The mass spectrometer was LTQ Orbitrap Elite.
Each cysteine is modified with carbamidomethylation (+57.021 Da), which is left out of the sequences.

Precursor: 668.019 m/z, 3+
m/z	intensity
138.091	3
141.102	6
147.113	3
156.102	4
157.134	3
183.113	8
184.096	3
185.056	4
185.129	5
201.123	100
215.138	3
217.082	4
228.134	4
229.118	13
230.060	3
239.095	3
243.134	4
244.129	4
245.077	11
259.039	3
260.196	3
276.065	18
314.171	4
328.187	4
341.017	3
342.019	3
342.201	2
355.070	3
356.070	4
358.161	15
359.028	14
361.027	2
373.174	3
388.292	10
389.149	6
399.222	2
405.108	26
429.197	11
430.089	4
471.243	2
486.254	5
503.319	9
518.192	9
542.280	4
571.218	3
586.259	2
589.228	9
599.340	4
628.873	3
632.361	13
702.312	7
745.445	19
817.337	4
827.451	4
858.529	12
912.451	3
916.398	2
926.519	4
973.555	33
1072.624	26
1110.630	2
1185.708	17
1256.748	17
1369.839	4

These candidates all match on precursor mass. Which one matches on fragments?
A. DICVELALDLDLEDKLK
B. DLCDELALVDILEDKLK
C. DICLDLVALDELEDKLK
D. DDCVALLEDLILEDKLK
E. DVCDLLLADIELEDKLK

B, sequence DLCDELALVDILEDKLK. Number of matched b and y ions: 9 for A, 16 for B, 8 for C, 8 for D and 6 for E.

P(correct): 99%
Identified fragments: {"201.123": "a2", "973.555": "y8", "1072.624": "y9", "405.108": "int CDE", "745.445": "y6", "276.065": "int CD", "1185.708": "y10", "1256.748": "y11", "358.161": "int DEL", "632.361": "y5", "229.118": "b2", "858.529": "y7", "429.197": "int DELA", "245.077": "int DE", "388.292": "y3", "518.192": "int LCDE", "503.319": "y4", "389.149": "b3", "185.129": "int LA", "486.254": "int LEDK", "817.337": "b7", "243.134": "int EL", "328.187": "int LVD", "244.129": "int DK", "1369.839": "y12", "217.082": "int DE-CO", "314.171": "int ELA", "147.113": "y1", "260.196": "y2", "157.134": "int LA-CO", "373.174": "int EDK", "215.138": "int EL-CO", "628.873": "y11++", "342.201": "int DIL", "399.222": "int ALVD", "471.243": "int DILE"}